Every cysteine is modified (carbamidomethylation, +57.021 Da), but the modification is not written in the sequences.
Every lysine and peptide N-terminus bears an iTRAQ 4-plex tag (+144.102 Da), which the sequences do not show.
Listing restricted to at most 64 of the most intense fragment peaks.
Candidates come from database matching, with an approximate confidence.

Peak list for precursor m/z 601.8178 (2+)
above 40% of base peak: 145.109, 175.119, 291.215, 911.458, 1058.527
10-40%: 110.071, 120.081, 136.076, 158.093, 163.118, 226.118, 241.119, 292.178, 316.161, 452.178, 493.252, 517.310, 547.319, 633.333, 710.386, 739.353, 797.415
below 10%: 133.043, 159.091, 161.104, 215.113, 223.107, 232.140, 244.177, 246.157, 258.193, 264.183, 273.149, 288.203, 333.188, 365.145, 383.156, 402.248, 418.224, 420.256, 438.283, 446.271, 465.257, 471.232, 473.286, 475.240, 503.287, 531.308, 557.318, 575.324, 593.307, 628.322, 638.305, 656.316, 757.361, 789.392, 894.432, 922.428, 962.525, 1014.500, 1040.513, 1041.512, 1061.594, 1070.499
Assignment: FNSYTLTGR
Est. probability: 0.99
Alternative assignments: none
Chemical formula: C51[13C]3H83N14[15N]O16
Theoretical neutral mass: 1201.6213 Da
Explained intensity: 47%
Measured neutral mass: 1201.621 Da
Peptide ends: one end was not made by the enzyme
Peak assignments: F immonium = 120.081 | Y immonium = 136.076 | whole tag = 145.109 | y1-NH3 = 158.093 | y1 = 175.119 | y2-NH3 = 215.113 | y2 = 232.140 | a1 = 264.183 | b1 = 292.178 | y3-NH3 = 316.161 | y3 = 333.188 | int(NSY) = 365.145 | y4 = 446.271 | a3 = 465.257 | b3-H2O = 475.240 | b3 = 493.252 | y5 = 547.319 | p-NH3^2 = 593.307 | a4 = 628.322 | b4-H2O = 638.305 | b4 = 656.316 | y6 = 710.386 | b5-H2O = 739.353 | b5 = 757.361 | y7 = 797.415 | y8-NH3 = 894.432 | y8 = 911.458

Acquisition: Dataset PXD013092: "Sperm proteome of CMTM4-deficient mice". The sample is from Mus musculus. Experimental condition: material: sperm; itraq mix: Cmtm4 knockout and wild type. Digestion enzyme: trypsin. Data acquired on Q Exactive.